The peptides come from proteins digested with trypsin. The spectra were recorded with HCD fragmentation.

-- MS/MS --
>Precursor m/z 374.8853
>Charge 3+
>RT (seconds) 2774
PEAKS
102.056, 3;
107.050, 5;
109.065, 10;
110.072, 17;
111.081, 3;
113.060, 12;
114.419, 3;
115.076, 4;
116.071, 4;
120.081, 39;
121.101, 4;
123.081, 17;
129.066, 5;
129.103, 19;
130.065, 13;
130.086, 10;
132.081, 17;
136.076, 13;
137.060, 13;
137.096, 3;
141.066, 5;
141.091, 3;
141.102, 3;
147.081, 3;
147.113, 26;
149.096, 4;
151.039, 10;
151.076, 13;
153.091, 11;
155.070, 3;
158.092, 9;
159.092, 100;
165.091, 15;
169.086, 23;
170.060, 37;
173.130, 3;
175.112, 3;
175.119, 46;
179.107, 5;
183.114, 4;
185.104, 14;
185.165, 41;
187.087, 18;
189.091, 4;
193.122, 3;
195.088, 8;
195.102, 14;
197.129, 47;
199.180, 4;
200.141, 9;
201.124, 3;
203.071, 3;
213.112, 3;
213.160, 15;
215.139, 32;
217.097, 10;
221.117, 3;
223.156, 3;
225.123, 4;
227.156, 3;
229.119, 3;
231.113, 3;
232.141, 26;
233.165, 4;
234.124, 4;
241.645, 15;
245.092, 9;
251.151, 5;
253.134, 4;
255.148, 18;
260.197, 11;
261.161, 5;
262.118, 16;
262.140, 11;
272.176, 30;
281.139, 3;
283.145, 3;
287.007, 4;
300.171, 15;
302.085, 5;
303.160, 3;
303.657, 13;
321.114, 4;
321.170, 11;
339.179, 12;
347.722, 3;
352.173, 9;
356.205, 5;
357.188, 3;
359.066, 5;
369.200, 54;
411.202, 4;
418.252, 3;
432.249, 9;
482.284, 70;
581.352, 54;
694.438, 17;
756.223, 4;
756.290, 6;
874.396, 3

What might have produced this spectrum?
ELWLVIHGR
Conf.: 99%

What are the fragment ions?
y1 +R at 175.12 | y2 +G at 232.14 | y3 +H at 369.20 | y3²⁺ at 185.10 | y4 +I at 482.28 | y4²⁺ at 241.65 | y5 +V at 581.35 | y6 +L at 694.44 | y6²⁺ at 347.72 | y1-NH3 at 158.09 | y3-NH3 at 352.17 | y7-NH3²⁺ at 432.25 | b2-H2O at 225.12 | b3-H2O at 411.20 | a1 at 102.06 | a2 at 215.14 | imm(H) at 110.07 | imm(W) at 159.09

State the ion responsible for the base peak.
m/z 159.092, ion imm(W), the immonium ion of tryptophan.

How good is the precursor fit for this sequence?
Error -0.4 ppm vs. calculated m/z 374.8855.